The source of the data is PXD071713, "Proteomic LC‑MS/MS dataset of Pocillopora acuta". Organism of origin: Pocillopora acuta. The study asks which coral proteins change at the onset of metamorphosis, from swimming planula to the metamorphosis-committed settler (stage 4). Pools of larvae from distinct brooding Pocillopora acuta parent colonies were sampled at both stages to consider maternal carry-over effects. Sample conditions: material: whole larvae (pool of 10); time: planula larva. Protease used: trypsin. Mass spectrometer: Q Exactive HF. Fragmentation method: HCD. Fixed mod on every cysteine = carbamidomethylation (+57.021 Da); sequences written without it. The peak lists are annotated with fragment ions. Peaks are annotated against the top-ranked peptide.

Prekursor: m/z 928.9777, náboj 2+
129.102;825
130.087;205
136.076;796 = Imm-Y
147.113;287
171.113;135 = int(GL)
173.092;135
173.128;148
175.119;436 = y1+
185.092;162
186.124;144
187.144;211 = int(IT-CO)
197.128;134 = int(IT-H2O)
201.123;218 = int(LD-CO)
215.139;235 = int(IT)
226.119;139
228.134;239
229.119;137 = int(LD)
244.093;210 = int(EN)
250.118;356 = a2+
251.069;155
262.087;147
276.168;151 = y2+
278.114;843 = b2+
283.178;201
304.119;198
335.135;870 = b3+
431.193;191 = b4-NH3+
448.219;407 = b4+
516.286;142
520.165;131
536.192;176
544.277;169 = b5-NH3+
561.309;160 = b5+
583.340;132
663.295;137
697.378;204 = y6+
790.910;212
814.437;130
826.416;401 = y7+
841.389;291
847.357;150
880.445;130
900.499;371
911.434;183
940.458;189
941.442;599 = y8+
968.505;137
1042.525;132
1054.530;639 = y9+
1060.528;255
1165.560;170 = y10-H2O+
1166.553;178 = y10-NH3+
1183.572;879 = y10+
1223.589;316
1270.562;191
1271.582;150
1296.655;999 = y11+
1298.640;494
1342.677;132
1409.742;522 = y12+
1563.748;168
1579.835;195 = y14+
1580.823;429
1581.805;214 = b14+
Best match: NYGLLLELDENGHITR (prob. 99%)
Molecular formula: C81H129N23O27 | Calculated monoisotopic mass: 1855.9428 Da | Mass error: -1.1 ppm | Explained intensity: 58% | Neutral mass: 1855.941 Da | Order not fixed by the main ion series: N1-Y2, N11-I14